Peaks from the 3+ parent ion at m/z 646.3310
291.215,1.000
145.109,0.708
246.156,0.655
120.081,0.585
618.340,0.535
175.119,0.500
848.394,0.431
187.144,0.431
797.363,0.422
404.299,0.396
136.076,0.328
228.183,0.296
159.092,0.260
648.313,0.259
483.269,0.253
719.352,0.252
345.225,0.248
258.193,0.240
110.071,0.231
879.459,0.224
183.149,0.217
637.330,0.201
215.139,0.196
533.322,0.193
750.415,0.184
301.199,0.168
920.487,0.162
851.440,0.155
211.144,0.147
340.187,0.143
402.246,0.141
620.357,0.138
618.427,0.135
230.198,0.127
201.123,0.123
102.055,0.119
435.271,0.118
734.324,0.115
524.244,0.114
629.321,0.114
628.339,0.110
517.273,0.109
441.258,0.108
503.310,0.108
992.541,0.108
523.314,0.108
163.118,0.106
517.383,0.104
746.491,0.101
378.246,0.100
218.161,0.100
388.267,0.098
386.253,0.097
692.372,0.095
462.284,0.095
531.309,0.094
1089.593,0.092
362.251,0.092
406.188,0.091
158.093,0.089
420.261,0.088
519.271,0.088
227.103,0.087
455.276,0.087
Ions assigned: 145.109 (cleaved tag); 246.156 (y2); 175.119 (y1); 848.394 (b6); 136.076 (imm. Y); 648.313 (b4); 719.352 (b5); 879.459 (y7); 637.330 (y5); 750.415 (y6); 340.187 (EPL internal); 102.055 (imm. E); 524.244 (y4); 992.541 (y8); 1089.593 (y9); 406.188 (b2); 158.093 (y1-NH3); 519.271 (b3)
Peptide: [+144.1021]-C[+57.0215]TIEAEPLEIIYDAR (prob. 99%)
Monoisotopic mass: 1935.9734 Da | Precursor mass error: -1.1 ppm | Bonds covered: 12 of 14 | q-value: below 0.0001 | Source protein: Intermembrane lipid transfer protein VPS13A (Vps13a, Q5H8C4) | Residues: 580-594 | Order taken from the database: C1-T2, Y12-D13

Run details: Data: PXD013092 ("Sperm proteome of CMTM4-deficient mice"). The specimen is from Mus musculus. Sample details: material: sperm; itraq mix: Cmtm4 knockout and wild type. The peptides come from proteins digested with trypsin. The measurements were made on Q Exactive.